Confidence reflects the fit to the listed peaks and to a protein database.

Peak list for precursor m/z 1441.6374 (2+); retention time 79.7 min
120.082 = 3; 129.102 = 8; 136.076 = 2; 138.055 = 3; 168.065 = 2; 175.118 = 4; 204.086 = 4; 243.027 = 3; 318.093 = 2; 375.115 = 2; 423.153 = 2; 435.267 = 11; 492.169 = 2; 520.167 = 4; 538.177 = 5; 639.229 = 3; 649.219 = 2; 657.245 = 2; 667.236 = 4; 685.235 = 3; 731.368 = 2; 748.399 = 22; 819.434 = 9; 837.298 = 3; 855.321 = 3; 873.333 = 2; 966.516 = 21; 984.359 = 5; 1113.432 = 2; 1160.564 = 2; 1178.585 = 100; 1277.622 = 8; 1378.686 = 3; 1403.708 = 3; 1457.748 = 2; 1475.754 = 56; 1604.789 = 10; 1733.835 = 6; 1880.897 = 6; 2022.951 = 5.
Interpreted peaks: y1 at 175.118, y3 at 435.267, y6 at 748.399, y7 at 819.434, y8 at 966.516, y10 at 1178.585, y12 at 1378.686, y13 at 1475.754, y14 at 1604.789, y15 at 1733.835, y16 at 1880.897, b4 at 423.153, b5 at 538.177, b6 at 685.235, b8 at 873.333, y6-NH3 at 731.368, y10-H2O at 1160.564, y13-H2O at 1457.748, b5-H2O at 520.167, b6-H2O at 667.236, b8-H2O at 855.321, b9-H2O at 984.359, int(SDD) at 318.093, int(GSDD) at 375.115, Imm-F at 120.082, Imm-Y at 136.076
Likeliest peptide: YGSDDFSTEFEEPTVPDFAPTDFLR 0.99
Calculated monoisotopic mass: 2881.2607 Da | Intensity explained: 86% | Cleavages seen: 15 of 24

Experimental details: The sample was digested using trypsin.